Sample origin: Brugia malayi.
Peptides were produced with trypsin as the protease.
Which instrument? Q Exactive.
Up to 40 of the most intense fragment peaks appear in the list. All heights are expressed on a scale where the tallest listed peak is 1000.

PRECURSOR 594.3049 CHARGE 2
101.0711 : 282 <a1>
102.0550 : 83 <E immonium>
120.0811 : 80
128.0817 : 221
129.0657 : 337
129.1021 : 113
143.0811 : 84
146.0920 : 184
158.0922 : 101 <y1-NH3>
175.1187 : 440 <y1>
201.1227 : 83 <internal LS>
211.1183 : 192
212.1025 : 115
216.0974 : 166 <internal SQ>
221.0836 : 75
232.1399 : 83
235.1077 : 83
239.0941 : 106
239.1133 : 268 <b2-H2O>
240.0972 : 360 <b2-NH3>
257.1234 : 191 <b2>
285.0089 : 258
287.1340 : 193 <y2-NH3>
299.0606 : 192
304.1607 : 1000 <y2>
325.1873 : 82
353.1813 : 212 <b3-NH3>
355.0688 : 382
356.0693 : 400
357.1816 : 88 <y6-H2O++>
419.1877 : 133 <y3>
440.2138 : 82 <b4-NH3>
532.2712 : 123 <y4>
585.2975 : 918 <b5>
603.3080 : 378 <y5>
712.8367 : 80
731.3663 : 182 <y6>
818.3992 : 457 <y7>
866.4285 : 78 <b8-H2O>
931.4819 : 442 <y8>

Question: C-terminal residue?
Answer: R (arginine).

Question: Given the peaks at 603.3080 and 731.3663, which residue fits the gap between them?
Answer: It works out to 128.0583, which fits glutamine (Q) (residue mass 128.0586).

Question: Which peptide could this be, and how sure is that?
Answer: QQLSQALDER
Est. probability: 0.99
Other possibilities: none close

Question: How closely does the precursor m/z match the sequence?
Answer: Computed m/z 594.3044, giving +0.9 ppm error.